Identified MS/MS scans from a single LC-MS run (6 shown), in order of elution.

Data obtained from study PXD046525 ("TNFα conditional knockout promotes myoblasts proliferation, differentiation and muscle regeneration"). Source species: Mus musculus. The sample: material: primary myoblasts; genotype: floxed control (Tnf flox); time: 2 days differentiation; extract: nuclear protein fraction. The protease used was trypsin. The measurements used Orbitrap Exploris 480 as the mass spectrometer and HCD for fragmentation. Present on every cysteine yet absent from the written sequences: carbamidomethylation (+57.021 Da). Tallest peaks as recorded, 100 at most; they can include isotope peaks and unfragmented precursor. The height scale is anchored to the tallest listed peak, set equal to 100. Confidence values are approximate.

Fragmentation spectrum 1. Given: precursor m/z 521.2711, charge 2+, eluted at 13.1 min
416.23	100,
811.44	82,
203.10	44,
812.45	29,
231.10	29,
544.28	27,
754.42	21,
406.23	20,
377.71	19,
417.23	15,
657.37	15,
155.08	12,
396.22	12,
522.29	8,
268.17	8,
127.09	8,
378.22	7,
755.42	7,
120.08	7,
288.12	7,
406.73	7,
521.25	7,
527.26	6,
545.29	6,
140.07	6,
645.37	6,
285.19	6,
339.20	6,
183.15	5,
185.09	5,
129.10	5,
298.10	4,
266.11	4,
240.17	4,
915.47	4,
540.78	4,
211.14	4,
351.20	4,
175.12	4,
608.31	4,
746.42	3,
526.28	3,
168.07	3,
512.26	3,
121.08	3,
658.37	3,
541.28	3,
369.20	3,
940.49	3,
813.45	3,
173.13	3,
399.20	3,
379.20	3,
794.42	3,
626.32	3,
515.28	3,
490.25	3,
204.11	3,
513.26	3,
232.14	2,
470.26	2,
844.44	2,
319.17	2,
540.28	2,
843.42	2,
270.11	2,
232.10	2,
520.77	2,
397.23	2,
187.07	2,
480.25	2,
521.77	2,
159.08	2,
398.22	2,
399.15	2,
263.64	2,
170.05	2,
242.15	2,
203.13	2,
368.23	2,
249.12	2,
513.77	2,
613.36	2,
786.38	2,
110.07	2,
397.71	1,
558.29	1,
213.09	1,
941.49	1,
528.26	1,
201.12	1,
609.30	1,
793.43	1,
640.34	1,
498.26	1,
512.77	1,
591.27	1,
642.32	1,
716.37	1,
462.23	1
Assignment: TEGPLQPSGR (99%)
Chemical formula: C43H72N14O16
Share of listed intensity explained: 82%
Cleavages seen: 9 of 9
Precursor neutral mass: 1040.528 Da
Peak labels:
- y(1), 175.12
- y(2), 232.14
- y(3), 319.17
- y(4), 416.23
- y(5), 544.28
- y(6), 657.37
- y(7), 754.42
- y(7)++, 377.71
- y(8), 811.44
- y(8)++, 406.23
- y(9), 940.49
- b(2), 231.10
- b(3), 288.12
- b(5), 498.26
- b(6), 626.32
- y(4)-H2O, 398.22
- y(4)-NH3, 399.20
- y(5)-H2O, 526.28
- y(5)-NH3, 527.26
- y(5)-H2O++, 263.64
- y(6)-NH3, 640.34
- y(7)-NH3++, 369.20
- y(8)-H2O, 793.43
- y(8)-NH3, 794.42
- y(8)-NH3++, 397.71
- y(9)-NH3++, 462.23
- b(2)-H2O, 213.09
- b(3)-H2O, 270.11
- b(5)-H2O, 480.25
- b(6)-H2O, 608.31
- a(2), 203.10
- a(5), 470.26
- prec-H2O++, 512.26
- internal-GP-CO, 127.09
- internal-GP, 155.08
- internal-EG-CO, 159.08
- internal-PL-CO, 183.15
- internal-PS, 185.09
- internal-EG, 187.07
- internal-PL, 211.14
- internal-LQ, 242.15
- internal-GPL, 268.17
- internal-PLQ, 339.20
- internal-GPLQ, 396.22
- a(2) iso1, 204.11
- b(2) iso1, 232.10
- y(7)++ iso1, 378.22
- internal-GPLQ iso1, 397.23
- y(8)++ iso1, 406.73
- y(4) iso1, 417.23
- prec-H2O++ iso1, 512.77
- y(5)-NH3 iso1, 528.26
- y(5) iso1, 545.29
- y(6) iso1, 658.37
- y(7) iso1, 755.42
- y(8) iso1, 812.45
- y(8) iso2, 813.45
- y(9) iso1, 941.49

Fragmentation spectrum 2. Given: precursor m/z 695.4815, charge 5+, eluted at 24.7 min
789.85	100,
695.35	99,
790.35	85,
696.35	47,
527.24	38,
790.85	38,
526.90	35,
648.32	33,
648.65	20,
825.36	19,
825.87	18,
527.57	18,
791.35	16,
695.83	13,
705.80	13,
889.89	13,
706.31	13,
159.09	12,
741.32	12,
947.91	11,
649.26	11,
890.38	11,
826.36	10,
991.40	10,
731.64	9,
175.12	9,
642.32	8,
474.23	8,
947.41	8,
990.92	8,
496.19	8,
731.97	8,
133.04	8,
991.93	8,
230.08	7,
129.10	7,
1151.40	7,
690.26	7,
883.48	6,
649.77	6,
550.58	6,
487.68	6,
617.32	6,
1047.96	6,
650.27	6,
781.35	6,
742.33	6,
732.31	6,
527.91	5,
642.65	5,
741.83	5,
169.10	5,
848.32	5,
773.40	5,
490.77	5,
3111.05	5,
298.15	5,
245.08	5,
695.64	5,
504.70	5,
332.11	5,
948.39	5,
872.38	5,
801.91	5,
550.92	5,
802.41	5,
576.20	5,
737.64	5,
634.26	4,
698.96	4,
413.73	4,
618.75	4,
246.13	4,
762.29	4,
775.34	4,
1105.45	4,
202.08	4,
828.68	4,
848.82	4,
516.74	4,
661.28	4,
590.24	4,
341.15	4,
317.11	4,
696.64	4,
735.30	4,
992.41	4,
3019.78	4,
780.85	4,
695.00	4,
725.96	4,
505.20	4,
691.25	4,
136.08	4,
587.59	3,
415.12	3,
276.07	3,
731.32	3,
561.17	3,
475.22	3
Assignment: WKCDGDNDCLDNSDEAPALCHQHTCPSDR (99%)
Chemical formula: C137H205N45O54S4
Share of listed intensity explained: 60%
Cleavages seen: 20 of 28
Precursor neutral mass: 3472.371 Da
Peak labels:
- y(1), 175.12
- y(4), 474.23
- y(5), 634.26
- y(6), 735.30
- y(7), 872.38
- y(10)++, 649.26
- y(11)++, 705.80
- y(12)++, 741.32
- y(13)++, 789.85
- y(13)+++, 526.90
- y(14)++, 825.36
- y(14)+++, 550.58
- y(15)++, 889.89
- y(16)++, 947.41
- y(17)++, 990.92
- y(18)++, 1047.96
- y(18)+++, 698.96
- y(19)++, 1105.45
- b(3), 475.22
- b(4), 590.24
- b(6), 762.29
- b(8)++, 496.19
- b(9), 1151.40
- b(9)++, 576.20
- b(11)++, 690.26
- b(14)++, 848.32
- y(13)-H2O++, 780.85
- y(13)-NH3++, 781.35
- b(2)-NH3, 298.15
- b(8)-NH3++, 487.68
- internal-AP, 169.10
- internal-NS, 202.08
- internal-DN, 230.08
- internal-DE, 245.08
- internal-CD, 276.07
- internal-DNS, 317.11
- internal-SDE, 332.11
- Imm-C(cam), 133.04
- Imm-W, 159.09
- y(13)+++ iso1, 527.24
- y(13)+++ iso2, 527.57
- y(13)+++ iso3, 527.91
- y(14)+++ iso1, 550.92
- y(11)++ iso1, 706.31
- y(13)++ iso1, 790.35
- y(13)++ iso2, 790.85
- y(13)++ iso3, 791.35
- y(14)++ iso1, 825.87
- b(14)++ iso1, 848.82
- y(15)++ iso1, 890.38
- y(16)++ iso1, 947.91

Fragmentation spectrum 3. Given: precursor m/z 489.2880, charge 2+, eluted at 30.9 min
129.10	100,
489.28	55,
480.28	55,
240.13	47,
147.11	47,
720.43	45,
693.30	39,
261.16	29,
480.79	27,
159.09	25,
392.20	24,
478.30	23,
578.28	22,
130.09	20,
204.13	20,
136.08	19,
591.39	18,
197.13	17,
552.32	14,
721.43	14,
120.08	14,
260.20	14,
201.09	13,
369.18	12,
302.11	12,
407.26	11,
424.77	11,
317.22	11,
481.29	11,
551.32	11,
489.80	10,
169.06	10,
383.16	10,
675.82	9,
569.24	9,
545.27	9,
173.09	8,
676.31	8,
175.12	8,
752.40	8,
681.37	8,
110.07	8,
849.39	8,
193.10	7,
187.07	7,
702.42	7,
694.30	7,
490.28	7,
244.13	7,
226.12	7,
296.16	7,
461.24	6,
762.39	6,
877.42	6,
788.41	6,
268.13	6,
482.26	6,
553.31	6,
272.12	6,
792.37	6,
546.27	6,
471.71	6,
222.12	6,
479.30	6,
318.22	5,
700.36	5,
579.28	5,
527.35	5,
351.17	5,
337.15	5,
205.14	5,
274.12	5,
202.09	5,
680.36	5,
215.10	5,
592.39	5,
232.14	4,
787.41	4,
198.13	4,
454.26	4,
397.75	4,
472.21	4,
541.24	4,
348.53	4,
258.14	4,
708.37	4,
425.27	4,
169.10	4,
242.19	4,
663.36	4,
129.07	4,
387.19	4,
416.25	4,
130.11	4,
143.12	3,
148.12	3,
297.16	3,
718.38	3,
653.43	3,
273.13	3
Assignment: EKEIAFLK (99%)
Chemical formula: C46H76N10O13
Share of listed intensity explained: 46%
Cleavages seen: 7 of 7
Precursor neutral mass: 976.561 Da
Peak labels:
- y(1), 147.11
- y(2), 260.20
- y(3), 407.26
- y(4), 478.30
- y(5), 591.39
- y(6), 720.43
- y(7)++, 424.77
- b(2), 258.14
- b(3), 387.19
- b(6), 718.38
- y(1)-H2O, 129.10
- y(1)-NH3, 130.09
- y(2)-H2O, 242.19
- y(6)-H2O, 702.42
- y(7)-NH3++, 416.25
- b(2)-H2O, 240.13
- b(3)-H2O, 369.18
- b(4)-H2O, 482.26
- b(5)-H2O, 553.31
- b(6)-H2O, 700.36
- prec-H2O++, 480.28
- internal-EIAF, 461.24
- Imm-F, 120.08
- y(1)-H2O iso1, 130.11
- y(1) iso1, 148.12
- y(7)++ iso1, 425.27
- y(4) iso1, 479.30
- prec-H2O++ iso1, 480.79
- prec-H2O++ iso2, 481.29
- y(5) iso1, 592.39
- y(6) iso1, 721.43
Another precursor seems to contribute: EGVDWMNK, 2+, precursor 489.72. Ions: b(2) 187.07, y(2) 261.16, y(3) 392.20, y(4) 578.28, y(5) 693.30, y(6) 792.37

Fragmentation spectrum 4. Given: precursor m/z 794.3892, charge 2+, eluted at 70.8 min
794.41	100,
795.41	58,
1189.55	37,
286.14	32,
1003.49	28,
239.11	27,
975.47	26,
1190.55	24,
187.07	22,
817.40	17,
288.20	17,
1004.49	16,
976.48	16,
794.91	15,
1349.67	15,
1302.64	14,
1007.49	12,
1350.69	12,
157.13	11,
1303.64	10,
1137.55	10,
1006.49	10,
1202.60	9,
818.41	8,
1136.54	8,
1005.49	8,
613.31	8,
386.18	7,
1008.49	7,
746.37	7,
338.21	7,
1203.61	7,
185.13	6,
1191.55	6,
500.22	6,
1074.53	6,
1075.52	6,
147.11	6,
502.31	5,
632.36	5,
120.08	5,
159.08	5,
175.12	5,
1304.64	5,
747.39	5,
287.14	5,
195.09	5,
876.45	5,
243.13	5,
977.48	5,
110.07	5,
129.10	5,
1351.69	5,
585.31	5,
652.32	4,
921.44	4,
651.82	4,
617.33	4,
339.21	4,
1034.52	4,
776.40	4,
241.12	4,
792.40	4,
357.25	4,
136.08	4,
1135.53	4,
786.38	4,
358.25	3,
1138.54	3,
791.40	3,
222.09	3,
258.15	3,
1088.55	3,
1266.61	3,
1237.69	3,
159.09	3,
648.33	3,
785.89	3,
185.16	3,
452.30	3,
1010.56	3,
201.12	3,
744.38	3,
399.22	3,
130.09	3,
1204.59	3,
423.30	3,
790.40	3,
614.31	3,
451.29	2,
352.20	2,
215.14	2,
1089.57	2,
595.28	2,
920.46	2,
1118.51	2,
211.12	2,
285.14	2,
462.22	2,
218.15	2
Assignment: THFNLPMDMVNLR (90%)
Chemical formula: C69H110N20O19S2
Share of listed intensity explained: 20%
Cleavages seen: 7 of 12
Precursor neutral mass: 1586.764 Da
Peak labels:
- y(1), 175.12
- y(2), 288.20
- y(5), 632.36
- y(8), 975.47
- y(9), 1088.55
- y(10), 1202.60
- y(11), 1349.67
- b(2), 239.11
- b(3), 386.18
- b(4), 500.22
- b(5), 613.31
- a(2), 211.12
- a(5), 585.31
- Imm-H, 110.07
- Imm-F, 120.08
- b(5) iso1, 614.31
- y(8) iso1, 976.48
- y(8) iso2, 977.48
- y(10) iso1, 1203.61

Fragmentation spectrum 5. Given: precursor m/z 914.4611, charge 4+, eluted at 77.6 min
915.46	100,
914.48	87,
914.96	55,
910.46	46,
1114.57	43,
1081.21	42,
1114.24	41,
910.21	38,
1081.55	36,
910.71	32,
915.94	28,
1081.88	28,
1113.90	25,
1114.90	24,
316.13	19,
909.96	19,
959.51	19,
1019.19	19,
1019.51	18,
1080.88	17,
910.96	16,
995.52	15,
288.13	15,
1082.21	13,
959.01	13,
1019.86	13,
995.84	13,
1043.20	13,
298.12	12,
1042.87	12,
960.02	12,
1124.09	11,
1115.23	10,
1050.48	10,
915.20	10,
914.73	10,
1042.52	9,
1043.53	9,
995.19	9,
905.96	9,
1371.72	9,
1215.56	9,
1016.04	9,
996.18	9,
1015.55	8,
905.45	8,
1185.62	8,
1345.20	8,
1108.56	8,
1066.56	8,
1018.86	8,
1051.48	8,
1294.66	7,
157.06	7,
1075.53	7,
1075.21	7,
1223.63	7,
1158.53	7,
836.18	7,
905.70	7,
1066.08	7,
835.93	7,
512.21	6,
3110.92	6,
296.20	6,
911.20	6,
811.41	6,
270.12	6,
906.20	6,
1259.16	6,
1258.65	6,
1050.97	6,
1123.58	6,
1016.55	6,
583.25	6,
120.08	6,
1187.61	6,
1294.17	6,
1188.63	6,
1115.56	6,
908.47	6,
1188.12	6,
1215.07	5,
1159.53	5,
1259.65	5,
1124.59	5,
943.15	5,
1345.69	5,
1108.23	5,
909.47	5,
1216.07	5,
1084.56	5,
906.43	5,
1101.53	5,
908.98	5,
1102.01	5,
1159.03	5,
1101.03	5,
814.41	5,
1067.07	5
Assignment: EWVDAAGTHTAAAQDTLTQLEHHRDELLLWAR (99%)
Chemical formula: C160H244N48O51
Share of listed intensity explained: 51%
Cleavages seen: 14 of 31
Precursor neutral mass: 3653.815 Da
Peak labels:
- y(8), 1015.55
- y(14)++, 908.47
- y(15)++, 959.01
- y(17)++, 1066.08
- y(18)++, 1123.58
- y(19)++, 1187.61
- y(21)++, 1258.65
- y(22)++, 1294.17
- y(26)+++, 995.19
- y(27)+++, 1018.86
- y(28)+++, 1042.52
- y(29)+++, 1080.88
- y(30)+++, 1113.90
- b(2), 316.13
- b(29)+++, 1075.21
- y(13)-NH3++, 835.93
- b(2)-H2O, 298.12
- b(4)-H2O, 512.21
- b(5)-H2O, 583.25
- b(10)-H2O, 1050.48
- a(2), 288.13
- prec-H2O++++, 909.96
- prec-NH3++++, 910.21
- prec-NH3++++ iso1, 910.46
- prec-NH3++++ iso2, 910.71
- prec-NH3++++ iso3, 910.96
- y(15)++ iso1, 959.51
- y(8) iso1, 1016.55
- y(27)+++ iso1, 1019.19
- y(28)+++ iso1, 1042.87
- y(28)+++ iso2, 1043.20
- b(10)-H2O iso1, 1051.48
- y(29)+++ iso1, 1081.21
- y(29)+++ iso2, 1081.55
- y(29)+++ iso3, 1081.88
- y(30)+++ iso1, 1114.24
- y(30)+++ iso2, 1114.57
- y(30)+++ iso3, 1114.90
- y(18)++ iso1, 1124.09
- y(18)++ iso2, 1124.59
- y(19)++ iso1, 1188.12
- y(21)++ iso1, 1259.16
- y(21)++ iso2, 1259.65

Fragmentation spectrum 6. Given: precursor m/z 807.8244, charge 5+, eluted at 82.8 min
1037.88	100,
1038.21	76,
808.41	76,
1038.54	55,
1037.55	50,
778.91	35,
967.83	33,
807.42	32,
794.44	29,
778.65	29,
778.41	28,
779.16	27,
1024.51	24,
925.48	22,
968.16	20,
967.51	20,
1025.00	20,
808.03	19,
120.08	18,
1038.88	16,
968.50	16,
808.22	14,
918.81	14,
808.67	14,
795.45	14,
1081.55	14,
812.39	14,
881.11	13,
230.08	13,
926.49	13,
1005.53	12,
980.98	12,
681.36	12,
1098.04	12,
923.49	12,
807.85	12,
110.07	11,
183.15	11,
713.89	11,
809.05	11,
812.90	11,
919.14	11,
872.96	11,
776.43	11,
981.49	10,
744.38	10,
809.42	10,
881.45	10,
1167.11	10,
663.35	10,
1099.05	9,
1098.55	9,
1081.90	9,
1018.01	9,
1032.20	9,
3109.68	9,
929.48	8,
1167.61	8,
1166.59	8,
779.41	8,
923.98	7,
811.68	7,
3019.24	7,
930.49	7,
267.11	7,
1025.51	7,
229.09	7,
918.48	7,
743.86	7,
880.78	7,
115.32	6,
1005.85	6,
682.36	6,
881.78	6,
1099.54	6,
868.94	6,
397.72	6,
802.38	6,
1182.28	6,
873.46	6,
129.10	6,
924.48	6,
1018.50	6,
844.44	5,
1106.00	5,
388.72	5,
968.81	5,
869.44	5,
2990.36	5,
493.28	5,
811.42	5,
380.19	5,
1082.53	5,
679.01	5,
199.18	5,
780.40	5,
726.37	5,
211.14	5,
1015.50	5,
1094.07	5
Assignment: HELISTLMPIFLGNHPNSAIILHYAWHGQGQSPSIR (90%)
Chemical formula: C184H280N52O49S
Share of listed intensity explained: 43%
Cleavages seen: 14 of 35
Precursor neutral mass: 4034.086 Da
Peak labels:
- y(9), 929.48
- y(13)++, 743.86
- y(14)++, 812.39
- y(15)++, 868.94
- y(21)++, 1166.59
- y(24)+++, 880.78
- y(25)+++, 918.48
- y(26)+++, 967.51
- y(28)+++, 1037.55
- b(2), 267.11
- b(3), 380.19
- b(4), 493.28
- b(6), 681.36
- b(7), 794.44
- b(7)++, 397.72
- b(8), 925.48
- b(6)-H2O, 663.35
- b(7)-H2O, 776.43
- b(7)-H2O++, 388.72
- Imm-H, 110.07
- Imm-F, 120.08
- b(6) iso1, 682.36
- b(7) iso1, 795.45
- y(14)++ iso1, 812.90
- y(15)++ iso1, 869.44
- y(24)+++ iso1, 881.11
- y(24)+++ iso2, 881.45
- y(24)+++ iso3, 881.78
- y(25)+++ iso1, 918.81
- y(25)+++ iso2, 919.14
- b(8) iso1, 926.49
- y(9) iso1, 930.49
- y(28)+++ iso1, 1037.88
- y(28)+++ iso2, 1038.21
- y(28)+++ iso3, 1038.54